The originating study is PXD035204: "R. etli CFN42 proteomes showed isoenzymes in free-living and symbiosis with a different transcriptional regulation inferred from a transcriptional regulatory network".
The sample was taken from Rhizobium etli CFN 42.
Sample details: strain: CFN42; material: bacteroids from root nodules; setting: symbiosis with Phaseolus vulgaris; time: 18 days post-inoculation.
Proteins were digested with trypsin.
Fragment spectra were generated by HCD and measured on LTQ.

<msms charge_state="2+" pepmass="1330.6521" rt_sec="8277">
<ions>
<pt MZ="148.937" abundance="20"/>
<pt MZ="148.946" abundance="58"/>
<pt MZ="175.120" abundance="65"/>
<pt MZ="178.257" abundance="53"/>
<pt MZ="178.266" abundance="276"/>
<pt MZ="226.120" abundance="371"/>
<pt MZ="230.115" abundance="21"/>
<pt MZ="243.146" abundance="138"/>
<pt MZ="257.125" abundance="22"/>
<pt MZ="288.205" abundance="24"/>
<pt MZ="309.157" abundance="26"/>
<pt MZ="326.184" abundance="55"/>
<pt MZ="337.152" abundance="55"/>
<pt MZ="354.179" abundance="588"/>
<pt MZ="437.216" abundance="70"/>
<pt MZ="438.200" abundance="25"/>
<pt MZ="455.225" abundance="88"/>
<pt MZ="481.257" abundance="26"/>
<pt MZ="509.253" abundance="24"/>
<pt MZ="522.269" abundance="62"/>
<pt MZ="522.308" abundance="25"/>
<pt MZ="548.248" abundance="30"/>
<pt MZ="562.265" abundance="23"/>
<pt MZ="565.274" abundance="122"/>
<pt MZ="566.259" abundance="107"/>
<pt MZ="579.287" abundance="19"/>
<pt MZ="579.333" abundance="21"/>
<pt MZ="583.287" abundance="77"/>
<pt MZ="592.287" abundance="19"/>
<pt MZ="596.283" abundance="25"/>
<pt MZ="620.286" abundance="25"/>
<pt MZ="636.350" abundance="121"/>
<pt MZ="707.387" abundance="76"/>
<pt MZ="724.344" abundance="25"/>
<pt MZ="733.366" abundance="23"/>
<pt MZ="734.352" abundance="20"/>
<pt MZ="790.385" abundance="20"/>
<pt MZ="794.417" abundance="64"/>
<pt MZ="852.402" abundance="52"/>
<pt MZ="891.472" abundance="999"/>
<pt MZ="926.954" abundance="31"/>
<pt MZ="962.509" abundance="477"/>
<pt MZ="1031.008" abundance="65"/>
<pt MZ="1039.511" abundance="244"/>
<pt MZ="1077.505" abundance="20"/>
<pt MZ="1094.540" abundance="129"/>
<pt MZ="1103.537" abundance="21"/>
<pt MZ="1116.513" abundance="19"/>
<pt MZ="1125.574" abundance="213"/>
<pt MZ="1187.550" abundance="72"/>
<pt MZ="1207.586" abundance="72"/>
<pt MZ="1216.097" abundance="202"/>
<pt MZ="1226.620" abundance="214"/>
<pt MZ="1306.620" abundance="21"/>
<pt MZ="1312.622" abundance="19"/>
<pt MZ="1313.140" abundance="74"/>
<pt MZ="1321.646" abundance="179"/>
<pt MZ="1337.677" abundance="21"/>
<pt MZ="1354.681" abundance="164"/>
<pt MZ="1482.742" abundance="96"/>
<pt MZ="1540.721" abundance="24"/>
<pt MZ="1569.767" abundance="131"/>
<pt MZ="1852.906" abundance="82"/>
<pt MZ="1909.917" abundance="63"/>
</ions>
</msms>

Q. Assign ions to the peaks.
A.
m/z 175.12: y1
m/z 288.21: y2
m/z 522.31: y4
m/z 579.33: y5
m/z 636.35: y6
m/z 707.39: y7
m/z 794.42: y8
m/z 891.47: y9
m/z 962.51: y10
m/z 1125.57: y11
m/z 1226.62: y12
m/z 1354.68: y13
m/z 1482.74: y14
m/z 1569.77: y15
m/z 1852.91: y17
m/z 926.95: y17^2
m/z 1909.92: y18
m/z 1039.51: y20^2
m/z 1103.54: y21^2
m/z 1216.10: y23^2
m/z 230.12: b2
m/z 455.23: b4
m/z 583.29: b5
m/z 1306.62: b12
m/z 1031.01: y20-NH3^2
m/z 1094.54: y21-H2O^2
m/z 1207.59: y23-NH3^2
m/z 309.16: b3-H2O
m/z 437.22: b4-H2O
m/z 438.20: b4-NH3
m/z 565.27: b5-H2O
m/z 566.26: b5-NH3
m/z 733.37: b7-H2O
m/z 734.35: b7-NH3
m/z 790.39: b8-H2O
m/z 1321.65: precursor-H2O^2
m/z 226.12: int(PQ)
m/z 257.13: int(QQ)
m/z 354.18: int(PQQ)
m/z 509.25: int(PAGPW)
m/z 522.27: int(PQQPA)
m/z 579.29: int(PQQPAG)
m/z 596.28: int(PAGPWS)

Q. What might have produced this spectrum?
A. QTPQQPAGPWSQQTYAPSAGGSFLR
Assignment confidence: almost certain

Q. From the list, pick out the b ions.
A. b2, b4, b5 and b12.

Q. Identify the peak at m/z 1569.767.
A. The peak at m/z 1569.767 is assigned to y15, which represents the last 15 residues (SQQTYAPSAGGSFLR), charge 1+.

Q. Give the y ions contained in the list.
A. y1, y2, y4, y5, y6, y7, y8, y9, y10, y11, y12, y13, y14, y15, y17, y18, y20, y21 and y23.

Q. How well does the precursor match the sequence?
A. m/z calculated: 1330.6462. Resulting error: +4.4 ppm.